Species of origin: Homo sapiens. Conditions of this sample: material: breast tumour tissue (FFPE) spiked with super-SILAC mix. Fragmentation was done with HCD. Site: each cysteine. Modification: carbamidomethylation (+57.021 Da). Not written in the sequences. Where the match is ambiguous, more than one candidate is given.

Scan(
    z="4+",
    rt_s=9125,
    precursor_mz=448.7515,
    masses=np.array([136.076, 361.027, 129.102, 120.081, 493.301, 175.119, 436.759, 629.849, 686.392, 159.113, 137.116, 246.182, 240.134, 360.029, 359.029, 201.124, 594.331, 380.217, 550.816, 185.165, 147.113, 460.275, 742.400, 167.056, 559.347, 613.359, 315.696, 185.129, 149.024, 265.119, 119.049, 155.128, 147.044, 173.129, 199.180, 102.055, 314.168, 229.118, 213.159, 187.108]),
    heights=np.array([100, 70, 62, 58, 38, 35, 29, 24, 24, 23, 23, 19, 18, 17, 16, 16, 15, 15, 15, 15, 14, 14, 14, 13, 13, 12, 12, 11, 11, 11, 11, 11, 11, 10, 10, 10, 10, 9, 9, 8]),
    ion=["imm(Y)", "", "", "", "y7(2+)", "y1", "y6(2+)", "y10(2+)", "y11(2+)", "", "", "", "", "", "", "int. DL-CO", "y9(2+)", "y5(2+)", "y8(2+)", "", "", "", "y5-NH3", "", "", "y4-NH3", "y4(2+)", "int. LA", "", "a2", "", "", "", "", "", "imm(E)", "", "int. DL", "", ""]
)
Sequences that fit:
#1 YEKLASDLLEWIRR 99%
Modifications: none; Calculated mass: 1790.9679 Da; Matched intensity: 46%; Bond coverage: 9 of 13; Precursor neutral mass: 1790.977 Da; Order not fixed by the main ion series: Y1-K3, W11-R13